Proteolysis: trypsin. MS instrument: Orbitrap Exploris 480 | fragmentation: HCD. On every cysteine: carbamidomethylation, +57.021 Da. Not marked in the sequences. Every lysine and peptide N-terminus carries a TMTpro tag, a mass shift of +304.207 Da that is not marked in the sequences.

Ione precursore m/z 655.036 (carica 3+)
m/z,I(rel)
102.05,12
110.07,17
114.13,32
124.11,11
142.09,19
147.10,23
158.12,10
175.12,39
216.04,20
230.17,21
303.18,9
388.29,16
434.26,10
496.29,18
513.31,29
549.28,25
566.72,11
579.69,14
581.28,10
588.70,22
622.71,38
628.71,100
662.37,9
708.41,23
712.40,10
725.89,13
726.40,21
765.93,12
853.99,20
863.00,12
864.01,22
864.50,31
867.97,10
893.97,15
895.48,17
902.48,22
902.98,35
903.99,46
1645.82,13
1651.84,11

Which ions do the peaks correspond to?
| m/z | ion |
|---|---|
| 175.12 | y(1) |
| 303.18 | y(2) |
| 513.31 | y(4) |
| 434.26 | b(1) |
| 549.28 | b(2) |
| 662.37 | b(3) |
| 725.89 | b(6)^2 |
| 496.29 | y(4)-NH3 |
| 102.05 | imm(E) |
| 216.04 | imm(Y(ph)) |
| 726.40 | b(6)^2 iso1 |

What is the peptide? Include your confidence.
EDLY(+79.97)LKPIQR
How sure: secure, 99%

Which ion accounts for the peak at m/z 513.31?
m/z 513.31 represents y(4), namely the last 4 residues (PIQR), charge 1+.

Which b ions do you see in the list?
b1, b2, b3 and b6.

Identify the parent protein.
Elongation factor 2 (EEF2, P13639), residues 440 to 449.

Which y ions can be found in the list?
y1, y2 and y4.